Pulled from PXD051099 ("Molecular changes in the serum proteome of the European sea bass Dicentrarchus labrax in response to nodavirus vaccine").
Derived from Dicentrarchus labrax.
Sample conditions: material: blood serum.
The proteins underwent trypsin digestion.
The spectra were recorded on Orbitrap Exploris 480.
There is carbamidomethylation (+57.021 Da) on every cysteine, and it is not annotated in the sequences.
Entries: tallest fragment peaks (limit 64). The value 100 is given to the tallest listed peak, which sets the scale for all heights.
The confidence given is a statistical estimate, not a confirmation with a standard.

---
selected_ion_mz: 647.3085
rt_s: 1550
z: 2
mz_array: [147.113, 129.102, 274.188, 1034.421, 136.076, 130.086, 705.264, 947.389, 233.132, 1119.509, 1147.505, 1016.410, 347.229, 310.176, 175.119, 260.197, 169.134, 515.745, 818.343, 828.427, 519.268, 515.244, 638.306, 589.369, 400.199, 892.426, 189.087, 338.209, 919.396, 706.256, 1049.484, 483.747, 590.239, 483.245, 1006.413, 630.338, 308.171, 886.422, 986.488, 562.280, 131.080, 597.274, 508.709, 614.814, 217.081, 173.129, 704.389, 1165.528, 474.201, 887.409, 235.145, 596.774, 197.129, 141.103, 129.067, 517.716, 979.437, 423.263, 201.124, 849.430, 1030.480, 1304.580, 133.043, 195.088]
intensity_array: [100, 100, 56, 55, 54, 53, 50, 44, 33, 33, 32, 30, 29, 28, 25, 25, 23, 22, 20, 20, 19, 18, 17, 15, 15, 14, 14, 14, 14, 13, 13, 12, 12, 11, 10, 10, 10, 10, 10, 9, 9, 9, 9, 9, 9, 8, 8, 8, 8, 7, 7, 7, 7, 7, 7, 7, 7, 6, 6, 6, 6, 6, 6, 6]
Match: SARCDDLESLK
Conf.: 0.99
Lower-ranked matches: n/a
Modifications: only the fixed ones
Calculated mass: 1292.6031 Da
Error: -0.5 ppm
Source protein: Integrin beta (LOC127368572, A0A8P4KS23)
Organism: Dicentrarchus labrax
Precursor neutral mass: 1292.602 Da
Residues whose order the peaks leave open: S1-R3, C4-D5
Fragment assignments:
* 129.102 = y1-H2O
* 130.086 = y1-NH3
* 131.080 = a2
* 133.043 = imm. C(cam)
* 147.113 = y1
* 173.129 = internal SL-CO
* 189.087 = internal ES-CO
* 201.124 = internal SL
* 217.081 = internal ES
* 260.197 = y2
* 347.229 = y3
* 474.201 = b8²⁺
* 508.709 = b9-H2O²⁺
* 517.716 = b9²⁺
* 590.239 = b5
* 638.306 = precursor-H2O²⁺
* 704.389 = y6
* 705.264 = b6
* 818.343 = b7
* 919.396 = a8
* 947.389 = b8
* 979.437 = y8
* 1016.410 = b9-H2O
* 1034.421 = b9
* 1119.509 = a10
* 1147.505 = b10